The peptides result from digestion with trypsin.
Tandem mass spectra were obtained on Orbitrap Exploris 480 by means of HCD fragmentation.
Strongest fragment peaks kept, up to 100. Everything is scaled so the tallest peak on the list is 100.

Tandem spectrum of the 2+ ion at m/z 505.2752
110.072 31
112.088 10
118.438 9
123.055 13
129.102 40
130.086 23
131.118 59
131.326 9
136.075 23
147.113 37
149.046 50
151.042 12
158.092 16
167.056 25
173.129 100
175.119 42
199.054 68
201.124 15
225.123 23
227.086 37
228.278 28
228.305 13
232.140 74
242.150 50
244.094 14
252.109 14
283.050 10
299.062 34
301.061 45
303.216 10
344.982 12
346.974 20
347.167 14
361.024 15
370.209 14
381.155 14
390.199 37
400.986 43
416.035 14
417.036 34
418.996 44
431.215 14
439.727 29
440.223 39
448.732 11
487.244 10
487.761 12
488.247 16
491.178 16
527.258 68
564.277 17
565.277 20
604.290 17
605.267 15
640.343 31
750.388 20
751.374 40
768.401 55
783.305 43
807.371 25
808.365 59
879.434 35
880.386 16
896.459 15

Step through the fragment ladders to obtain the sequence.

Neutral mass 1008.536 Da (precursor m/z 505.2752, 2+).

The y ions, taken from the C-terminus, build up from water plus a proton (19.018):
y1 147.113: +128.095 = K
y3 390.199: +243.086 = tentatively D + Q, or E + N, or G + W, order unknown
y4 527.258: +137.059 = H
y5 640.343: +113.085 = L/I
y6 768.401: +128.058 = Q
y7 896.459: +128.058 = Q
Step from the final y ion to the whole peptide (MH+): 113.08 = L/I

With a proton (1.007) as the starting point, the b ladder from the N-terminus reads:
b2 242.150: +241.143 = tentatively L/I + Q, order unknown
b3 370.209: +128.059 = Q

What the steps support is LQQLH{243.086}K; they leave the rest open. L stands for leucine or isoleucine, which have the same mass.

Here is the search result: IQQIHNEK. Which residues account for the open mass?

243.086 = NE (calculated 243.086)
Calculated mass 1008.535 Da; observed 1008.536 Da.

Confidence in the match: confident, 99%
Matched peaks:
* 527.258 = y4
* 768.401 = y6
* 242.150 = b2
* 751.374 = y6-NH3
* 129.102 = y1-H2O
* 440.223 = y7-NH3++
* 147.113 = y1
* 390.199 = y3
* 879.434 = y7-NH3
* 110.072 = imm. H
* 640.343 = y5
* 439.727 = y7-H2O++
* 130.086 = y1-NH3
* 225.123 = b2-NH3
* 750.388 = y6-H2O
* 896.459 = y7
* 370.209 = b3
* 448.732 = y7++